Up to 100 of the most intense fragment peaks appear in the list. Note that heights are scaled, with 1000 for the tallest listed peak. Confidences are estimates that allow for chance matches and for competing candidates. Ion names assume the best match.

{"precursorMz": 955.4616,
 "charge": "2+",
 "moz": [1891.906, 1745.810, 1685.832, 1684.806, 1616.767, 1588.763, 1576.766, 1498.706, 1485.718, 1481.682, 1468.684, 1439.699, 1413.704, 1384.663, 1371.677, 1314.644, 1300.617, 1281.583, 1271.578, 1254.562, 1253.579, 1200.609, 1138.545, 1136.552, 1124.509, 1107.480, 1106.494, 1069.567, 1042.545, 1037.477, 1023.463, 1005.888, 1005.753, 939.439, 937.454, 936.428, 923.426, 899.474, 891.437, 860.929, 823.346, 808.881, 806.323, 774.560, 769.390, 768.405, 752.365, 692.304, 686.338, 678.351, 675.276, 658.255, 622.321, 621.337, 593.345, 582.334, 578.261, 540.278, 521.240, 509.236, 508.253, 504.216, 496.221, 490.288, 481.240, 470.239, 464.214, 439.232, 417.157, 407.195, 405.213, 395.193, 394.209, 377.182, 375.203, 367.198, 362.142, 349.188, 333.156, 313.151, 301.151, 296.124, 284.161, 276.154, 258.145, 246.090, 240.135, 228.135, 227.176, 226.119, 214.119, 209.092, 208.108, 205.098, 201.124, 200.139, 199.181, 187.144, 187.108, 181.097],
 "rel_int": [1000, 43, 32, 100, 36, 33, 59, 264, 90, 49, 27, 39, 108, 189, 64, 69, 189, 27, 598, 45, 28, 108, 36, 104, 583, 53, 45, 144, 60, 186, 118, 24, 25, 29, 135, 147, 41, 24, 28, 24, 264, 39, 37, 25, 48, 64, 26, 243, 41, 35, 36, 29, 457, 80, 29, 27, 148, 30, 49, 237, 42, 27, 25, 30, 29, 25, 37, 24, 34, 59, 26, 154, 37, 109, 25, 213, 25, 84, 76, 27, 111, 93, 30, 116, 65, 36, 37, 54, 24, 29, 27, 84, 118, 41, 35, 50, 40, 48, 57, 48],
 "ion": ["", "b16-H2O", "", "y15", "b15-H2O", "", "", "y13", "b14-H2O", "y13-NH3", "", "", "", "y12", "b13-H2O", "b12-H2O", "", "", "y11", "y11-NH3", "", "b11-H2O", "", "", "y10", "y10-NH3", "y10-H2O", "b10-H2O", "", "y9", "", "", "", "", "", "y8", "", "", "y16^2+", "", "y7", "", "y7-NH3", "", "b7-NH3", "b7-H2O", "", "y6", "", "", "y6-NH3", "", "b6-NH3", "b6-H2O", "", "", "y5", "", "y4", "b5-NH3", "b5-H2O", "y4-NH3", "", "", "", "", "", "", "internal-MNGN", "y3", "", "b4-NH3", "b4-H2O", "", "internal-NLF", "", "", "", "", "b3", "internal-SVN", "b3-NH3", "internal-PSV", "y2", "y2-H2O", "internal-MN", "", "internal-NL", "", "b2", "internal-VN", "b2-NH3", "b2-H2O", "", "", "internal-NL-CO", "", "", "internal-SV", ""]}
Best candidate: QPSVNLFSTLMNGNMEK [0.99]
Modified residues: none
Calculated monoisotopic mass: 1908.9074 Da
Intensity explained: 63%
Backbone bonds with an ion: 15 of 16
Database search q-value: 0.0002
From protein: SRP-independent targeting protein 1 (SND1, Q04007)
Position in protein: 713-729
Observed mass: 1908.909 Da

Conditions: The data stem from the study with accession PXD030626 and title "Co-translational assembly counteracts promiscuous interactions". The origin of the sample is Saccharomyces cerevisiae. Conditions of this sample: material: affinity pull-down eluate. Digested with trypsin. MS instrument: Orbitrap Fusion Lumos. Fragments with a clear isotope pattern were recalculated as singly charged ions.